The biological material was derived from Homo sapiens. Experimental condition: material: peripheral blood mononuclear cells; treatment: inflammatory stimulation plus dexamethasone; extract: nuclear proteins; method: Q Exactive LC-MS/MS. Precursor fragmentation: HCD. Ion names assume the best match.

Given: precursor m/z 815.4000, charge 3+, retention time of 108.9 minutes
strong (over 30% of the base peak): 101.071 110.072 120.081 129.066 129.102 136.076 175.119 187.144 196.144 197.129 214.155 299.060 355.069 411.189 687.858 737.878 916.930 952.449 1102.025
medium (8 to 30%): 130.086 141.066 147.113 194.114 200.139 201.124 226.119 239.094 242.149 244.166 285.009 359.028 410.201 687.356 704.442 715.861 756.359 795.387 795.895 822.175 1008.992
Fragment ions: 175.119: y1 +R, 687.356: y12++, 737.878: y13++ +T, 795.387: y14++ +D, 916.930: y16++ +NE, 952.449: y17++ +A, 1008.992: y18++ +L, 1102.025: y20++ +AD, 242.149: b2 +QI, 756.359: y7-NH3, 410.201: b4-H2O, 411.189: b4-NH3, 101.071: a1, 214.155: a2, 136.076: imm(Y), 795.895: y14++ isotope
Peptide call: QIADLANEDTPQLYVAC(cam)GRGPR
Assignment confidence: probable
Modifications: carbamidomethylation on C17; Chemical formula: C103H166N32O35S; Monoisotopic mass: 2443.1914 Da; Explained intensity: 41%; Backbone bonds with an ion: 8 of 21; From protein: Splicing factor 3B subunit 3 (SF3B3, Q15393); Taxon: Homo sapiens; Neutral mass: 2443.178 Da; Order not shown by the fragments: Q1-I2, A3-D4, N7-E8, P11-P21